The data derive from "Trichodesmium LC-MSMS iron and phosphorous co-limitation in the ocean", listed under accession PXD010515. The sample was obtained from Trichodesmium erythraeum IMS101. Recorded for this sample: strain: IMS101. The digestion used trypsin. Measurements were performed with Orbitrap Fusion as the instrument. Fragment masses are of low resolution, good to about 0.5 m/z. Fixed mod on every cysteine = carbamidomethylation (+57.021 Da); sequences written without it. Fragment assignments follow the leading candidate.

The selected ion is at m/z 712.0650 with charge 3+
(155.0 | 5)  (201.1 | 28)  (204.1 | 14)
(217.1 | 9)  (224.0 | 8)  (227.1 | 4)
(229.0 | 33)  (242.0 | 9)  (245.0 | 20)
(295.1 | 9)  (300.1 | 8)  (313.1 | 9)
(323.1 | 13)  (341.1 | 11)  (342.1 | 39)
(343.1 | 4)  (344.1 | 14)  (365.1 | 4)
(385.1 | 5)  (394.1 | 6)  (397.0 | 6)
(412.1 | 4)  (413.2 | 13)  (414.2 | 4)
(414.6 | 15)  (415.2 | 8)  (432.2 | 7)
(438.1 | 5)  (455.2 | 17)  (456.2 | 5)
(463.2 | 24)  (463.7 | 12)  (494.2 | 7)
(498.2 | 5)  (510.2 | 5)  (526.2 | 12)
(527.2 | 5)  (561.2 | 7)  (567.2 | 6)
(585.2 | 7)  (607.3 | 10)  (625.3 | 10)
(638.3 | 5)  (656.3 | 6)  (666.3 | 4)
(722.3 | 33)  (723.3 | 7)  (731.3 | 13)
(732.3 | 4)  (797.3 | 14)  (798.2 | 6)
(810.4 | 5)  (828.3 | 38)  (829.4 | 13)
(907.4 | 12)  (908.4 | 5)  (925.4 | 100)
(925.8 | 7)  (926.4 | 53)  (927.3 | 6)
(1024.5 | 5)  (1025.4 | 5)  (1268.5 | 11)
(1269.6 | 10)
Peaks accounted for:
201.1 a2
204.1 y2
217.1 y4^2+
229.0 b2
342.1 b3
414.6 y8^2+
432.2 y4
455.2 b4
456.2 b4 13C
463.2 y9^2+
526.2 b5
527.2 b5 13C
561.2 y5
656.3 y6-H2O
722.3 b15-H2O^2+
731.3 y7
732.3 y7 13C
810.4 y8-H2O
828.3 y8
829.4 y8 13C
907.4 y9-H2O
925.4 y9
1024.5 y10
1268.5 y12
1269.6 y12 13C
Call: DIILAPGSVPFVPPGIELDGK, confident, 99%
Formula: C100H160N22O29 | Theoretical neutral mass: 2133.1722 Da | Error: +0.5 ppm | Share of listed intensity explained: 58% | Cleavages seen: 12 of 20 | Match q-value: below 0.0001 | Source protein: Dihydrolipoyl dehydrogenase (Tery_3171, Q10ZM5) | Order taken from the database: D1-I2, P6-V9, P10-F11, G15-I16, L18-D19, G20-K21